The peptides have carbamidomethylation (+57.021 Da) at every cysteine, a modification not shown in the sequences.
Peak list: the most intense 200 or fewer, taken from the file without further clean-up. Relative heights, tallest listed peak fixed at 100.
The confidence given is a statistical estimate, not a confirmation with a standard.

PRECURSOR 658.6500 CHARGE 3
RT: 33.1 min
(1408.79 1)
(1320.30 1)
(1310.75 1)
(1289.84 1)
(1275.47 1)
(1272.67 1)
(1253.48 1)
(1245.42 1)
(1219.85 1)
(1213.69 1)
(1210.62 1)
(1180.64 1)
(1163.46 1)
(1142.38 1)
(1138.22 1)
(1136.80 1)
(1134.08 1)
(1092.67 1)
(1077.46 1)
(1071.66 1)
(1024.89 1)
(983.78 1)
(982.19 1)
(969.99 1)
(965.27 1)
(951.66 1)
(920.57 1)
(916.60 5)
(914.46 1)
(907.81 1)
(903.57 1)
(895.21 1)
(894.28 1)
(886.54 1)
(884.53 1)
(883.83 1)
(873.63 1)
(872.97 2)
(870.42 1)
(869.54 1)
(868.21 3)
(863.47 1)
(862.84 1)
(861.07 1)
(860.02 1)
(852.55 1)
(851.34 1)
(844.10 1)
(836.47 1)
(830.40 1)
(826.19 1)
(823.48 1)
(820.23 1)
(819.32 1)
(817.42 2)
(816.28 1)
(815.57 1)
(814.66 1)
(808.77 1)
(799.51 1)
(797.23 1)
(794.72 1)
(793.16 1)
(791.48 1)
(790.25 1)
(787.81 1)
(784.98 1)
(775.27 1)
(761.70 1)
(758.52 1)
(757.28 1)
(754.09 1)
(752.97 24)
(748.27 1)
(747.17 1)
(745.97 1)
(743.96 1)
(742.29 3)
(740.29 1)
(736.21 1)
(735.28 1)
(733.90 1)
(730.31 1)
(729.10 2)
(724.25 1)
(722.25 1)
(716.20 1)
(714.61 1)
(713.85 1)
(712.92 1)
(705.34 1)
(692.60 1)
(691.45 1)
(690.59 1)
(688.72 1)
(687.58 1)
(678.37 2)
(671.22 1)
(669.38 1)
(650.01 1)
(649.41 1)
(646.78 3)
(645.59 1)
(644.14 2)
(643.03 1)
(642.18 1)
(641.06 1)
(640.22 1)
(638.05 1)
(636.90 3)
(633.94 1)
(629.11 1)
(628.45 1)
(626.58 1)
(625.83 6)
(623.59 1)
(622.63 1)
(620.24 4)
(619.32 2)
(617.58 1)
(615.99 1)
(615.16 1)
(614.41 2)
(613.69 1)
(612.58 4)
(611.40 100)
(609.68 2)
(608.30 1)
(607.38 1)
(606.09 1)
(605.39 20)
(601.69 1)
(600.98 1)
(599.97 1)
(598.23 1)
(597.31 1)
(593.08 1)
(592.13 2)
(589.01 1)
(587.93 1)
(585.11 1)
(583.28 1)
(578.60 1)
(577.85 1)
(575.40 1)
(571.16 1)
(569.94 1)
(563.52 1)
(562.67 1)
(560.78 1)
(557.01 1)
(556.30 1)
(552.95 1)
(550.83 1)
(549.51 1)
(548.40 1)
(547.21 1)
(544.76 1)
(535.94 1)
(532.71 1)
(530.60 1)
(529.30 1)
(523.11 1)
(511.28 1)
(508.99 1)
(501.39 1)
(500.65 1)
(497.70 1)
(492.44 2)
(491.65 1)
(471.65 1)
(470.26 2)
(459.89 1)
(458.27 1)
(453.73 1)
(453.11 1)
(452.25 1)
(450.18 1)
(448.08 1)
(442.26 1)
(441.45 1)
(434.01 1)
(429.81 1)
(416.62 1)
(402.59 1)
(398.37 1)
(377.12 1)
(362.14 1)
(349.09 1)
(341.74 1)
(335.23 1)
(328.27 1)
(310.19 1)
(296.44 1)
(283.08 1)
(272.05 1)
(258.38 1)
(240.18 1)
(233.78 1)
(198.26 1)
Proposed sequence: AAPTEPPEAPEATAAGGVTSK + a sodium ion in place of a proton (+21.982 Da) (site open)
Chance of being right: 0.40
Alternatives: -
Matched peaks: b_12^2 592.13 | y_7 619.32 | y_14-18^2 646.78 | b_16^2 742.29 | y_16^2 752.97 | y_19^2 916.60

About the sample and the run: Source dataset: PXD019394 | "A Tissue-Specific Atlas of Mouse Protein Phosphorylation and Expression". Sample source (organism): Mus musculus. Conditions of this sample: run type: fraction series; material: testis; extract: phosphopeptides, SCX-IMAC enrichment; fraction: 6. Peptides were generated by digestion with trypsin. Run on LTQ Orbitrap, fragmented with CID. Fragment masses are of low resolution, good to about 0.5 m/z.